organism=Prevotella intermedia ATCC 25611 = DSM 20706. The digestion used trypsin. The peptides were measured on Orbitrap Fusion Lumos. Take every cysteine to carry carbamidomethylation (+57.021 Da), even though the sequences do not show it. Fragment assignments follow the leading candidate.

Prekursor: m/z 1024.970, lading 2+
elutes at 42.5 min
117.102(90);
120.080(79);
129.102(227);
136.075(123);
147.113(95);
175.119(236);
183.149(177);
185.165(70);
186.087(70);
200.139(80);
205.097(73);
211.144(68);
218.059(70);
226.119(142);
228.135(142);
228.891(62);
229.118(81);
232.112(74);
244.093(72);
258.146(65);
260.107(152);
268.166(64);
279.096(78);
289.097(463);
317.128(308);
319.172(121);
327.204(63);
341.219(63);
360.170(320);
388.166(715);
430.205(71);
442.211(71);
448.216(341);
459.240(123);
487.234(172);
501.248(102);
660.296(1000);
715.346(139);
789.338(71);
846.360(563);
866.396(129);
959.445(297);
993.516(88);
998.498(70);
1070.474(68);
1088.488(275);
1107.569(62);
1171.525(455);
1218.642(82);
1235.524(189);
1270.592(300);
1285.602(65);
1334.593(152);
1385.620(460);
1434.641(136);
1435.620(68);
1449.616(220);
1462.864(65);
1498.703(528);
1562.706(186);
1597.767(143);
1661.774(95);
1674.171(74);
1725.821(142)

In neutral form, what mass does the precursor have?
The calculation (m/z − 1.00728) × 2 returns 2047.925 Da.

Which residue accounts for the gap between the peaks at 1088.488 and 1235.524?
The gap comes to 147.036. The residue that fits is methionine (M) with oxidation, residue mass 147.035.

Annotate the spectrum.
175.119 y1 +R; 319.172 y3 +SG; 448.216 y4 +E; 660.296 y6 +PD; 789.338 y7 +E; 846.360 y8 +G; 959.445 y9 +L; 1088.488 y10 +E; 1235.524 y11 +M[Oxidation]; 1334.593 y12 +V; 1449.616 y13 +D; 1562.706 y14 +L; 1661.774 y15 +V; 260.107 b2 +VC; 317.128 b3 +G; 388.166 b4 +A; 487.234 b5 +V; 715.346 b7 +LD; 430.205 y4-18; 1070.474 y10-18; 1171.525 y11-64; 1270.592 y12-64; 1385.620 y13-64; 1498.703 y14-64; 1597.767 y15-64; 232.112 a2; 360.170 a4; 459.240 a5; 218.059 internal CG; 228.135 internal GAV; 229.118 internal LD; 289.097 internal CGA; 341.219 internal GAVL

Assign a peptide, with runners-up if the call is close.
VCGAVLDVM[Oxidation]ELGEPDESGR
ID confidence: very strong